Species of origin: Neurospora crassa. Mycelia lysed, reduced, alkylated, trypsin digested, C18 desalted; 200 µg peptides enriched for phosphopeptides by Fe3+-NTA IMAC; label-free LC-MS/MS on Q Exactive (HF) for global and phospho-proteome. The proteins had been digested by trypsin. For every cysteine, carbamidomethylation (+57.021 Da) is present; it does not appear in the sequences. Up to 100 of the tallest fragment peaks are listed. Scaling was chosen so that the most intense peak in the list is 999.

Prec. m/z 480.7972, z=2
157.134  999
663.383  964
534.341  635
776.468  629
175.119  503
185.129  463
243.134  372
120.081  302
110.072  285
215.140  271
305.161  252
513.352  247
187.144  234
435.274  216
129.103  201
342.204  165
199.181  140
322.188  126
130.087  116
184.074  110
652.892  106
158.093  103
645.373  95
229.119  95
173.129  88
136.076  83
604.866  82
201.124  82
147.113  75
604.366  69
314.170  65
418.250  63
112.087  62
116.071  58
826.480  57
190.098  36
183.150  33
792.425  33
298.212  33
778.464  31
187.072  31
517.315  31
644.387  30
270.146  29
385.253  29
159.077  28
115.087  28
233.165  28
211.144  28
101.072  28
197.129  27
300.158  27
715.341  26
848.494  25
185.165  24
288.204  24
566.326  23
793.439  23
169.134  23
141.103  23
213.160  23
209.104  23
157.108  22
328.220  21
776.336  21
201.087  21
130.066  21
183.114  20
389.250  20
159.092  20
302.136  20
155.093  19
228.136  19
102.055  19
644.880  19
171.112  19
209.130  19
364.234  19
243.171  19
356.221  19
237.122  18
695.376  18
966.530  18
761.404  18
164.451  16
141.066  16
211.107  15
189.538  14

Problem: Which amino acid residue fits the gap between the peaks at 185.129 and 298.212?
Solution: It works out to 113.083, which fits leucine or isoleucine (L/I) (residue mass 113.084).

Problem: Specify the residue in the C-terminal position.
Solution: Arginine [R].

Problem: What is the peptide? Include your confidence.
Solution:
- ALIEVIFR - confident, 99%

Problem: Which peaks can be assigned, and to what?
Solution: y1 at 175.12 | y2 at 322.19 | y3 at 435.27 | y4 at 534.34 | y5 at 663.38 | y6 at 776.47 | b2 at 185.13 | b3 at 298.21 | y1-H2O at 157.11 | y1-NH3 at 158.09 | y2-NH3 at 305.16 | y3-NH3 at 418.25 | y4-NH3 at 517.32 | y5-H2O at 645.37 | a2 at 157.13 | int(VI-CO) at 185.17 | int(EV-CO) at 201.12 | int(EV-H2O) at 211.11 | int(VI) at 213.16 | int(IE-CO) at 215.14 | int(EV) at 229.12 | int(IE) at 243.13 | int(IEV) at 342.20 | int(LIE) at 356.22 | imm E at 102.06 | imm R-NH3 at 112.09 | imm F at 120.08

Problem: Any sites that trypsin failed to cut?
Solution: There are none.